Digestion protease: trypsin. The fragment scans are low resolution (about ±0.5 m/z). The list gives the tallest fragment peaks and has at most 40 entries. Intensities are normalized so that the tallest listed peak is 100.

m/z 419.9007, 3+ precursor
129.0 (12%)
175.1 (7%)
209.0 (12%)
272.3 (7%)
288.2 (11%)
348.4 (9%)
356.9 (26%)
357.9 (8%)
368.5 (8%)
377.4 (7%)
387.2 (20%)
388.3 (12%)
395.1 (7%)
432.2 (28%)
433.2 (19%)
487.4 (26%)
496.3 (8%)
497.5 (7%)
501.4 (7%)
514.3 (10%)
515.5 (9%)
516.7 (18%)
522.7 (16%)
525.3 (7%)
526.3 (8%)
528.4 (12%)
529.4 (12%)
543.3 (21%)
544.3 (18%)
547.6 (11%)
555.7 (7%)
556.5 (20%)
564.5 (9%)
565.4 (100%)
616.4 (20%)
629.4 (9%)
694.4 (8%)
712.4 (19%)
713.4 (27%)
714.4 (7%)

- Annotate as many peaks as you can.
  y4 487.4
y5 +E 616.4
y11^2 565.4
b6 514.3
b6-18 496.3
b11-18^2 547.6
b11^2 or y11-18^2 556.5

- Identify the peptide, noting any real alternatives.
  KPSGGSQEALRK (prob. 0.99)

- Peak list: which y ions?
  y4, y5 and y11.

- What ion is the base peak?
  What appears at m/z 565.4 is y11^2, namely the last 11 residues (PSGGSQEALRK), charge 2+.